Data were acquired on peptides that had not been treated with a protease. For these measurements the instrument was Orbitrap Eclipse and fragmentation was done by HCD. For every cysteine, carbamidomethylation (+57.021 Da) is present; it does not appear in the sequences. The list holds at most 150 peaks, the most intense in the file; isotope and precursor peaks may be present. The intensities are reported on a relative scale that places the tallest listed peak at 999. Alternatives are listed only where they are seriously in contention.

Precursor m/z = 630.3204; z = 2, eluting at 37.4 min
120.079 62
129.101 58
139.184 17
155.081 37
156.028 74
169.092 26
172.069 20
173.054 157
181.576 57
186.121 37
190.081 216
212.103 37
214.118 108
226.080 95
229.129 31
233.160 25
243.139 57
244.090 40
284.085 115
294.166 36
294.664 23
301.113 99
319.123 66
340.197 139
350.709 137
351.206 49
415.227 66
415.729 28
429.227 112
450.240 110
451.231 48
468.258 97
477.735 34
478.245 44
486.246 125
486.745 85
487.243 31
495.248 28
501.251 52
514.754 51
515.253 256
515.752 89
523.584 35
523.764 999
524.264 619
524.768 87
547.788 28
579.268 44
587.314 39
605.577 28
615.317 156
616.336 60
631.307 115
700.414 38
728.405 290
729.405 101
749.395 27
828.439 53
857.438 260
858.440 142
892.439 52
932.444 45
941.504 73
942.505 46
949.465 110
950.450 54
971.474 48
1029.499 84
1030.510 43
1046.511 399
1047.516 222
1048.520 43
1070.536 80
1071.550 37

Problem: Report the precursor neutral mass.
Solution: 1258.626 Da, i.e. (m/z − 1.00728) × 2.

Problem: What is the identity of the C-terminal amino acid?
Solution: Glycine, i.e. G.

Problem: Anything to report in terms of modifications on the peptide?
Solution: No, none.

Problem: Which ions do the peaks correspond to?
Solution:
mz,ion
190.08,y2+
319.12,y3+
579.27,y5+
892.44,y8+
949.47,y9+
1046.51,y10+
523.76,y10++
214.12,b3+
828.44,b9+
941.50,b10+
1070.54,b11+
172.07,y2-H2O+
173.05,y2-NH3+
301.11,y3-H2O+
932.44,y9-NH3+
1029.50,y10-NH3+
514.75,y10-H2O++
515.25,y10-NH3++
186.12,a3+
155.08,internal-PG
212.10,internal-PGG
226.08,internal-EN-H2O
244.09,internal-EN
340.20,internal-PGGK
615.32,internal-PGGKQF
120.08,imm(F)
515.75,y10-NH3++ iso1
524.26,y10++ iso1
524.77,y10++ iso2
942.51,b10+ iso1
1030.51,y10-NH3+ iso1
1047.52,y10+ iso1
1048.52,y10+ iso2

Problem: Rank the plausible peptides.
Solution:
1) GGVPGGKQFIENG | 99%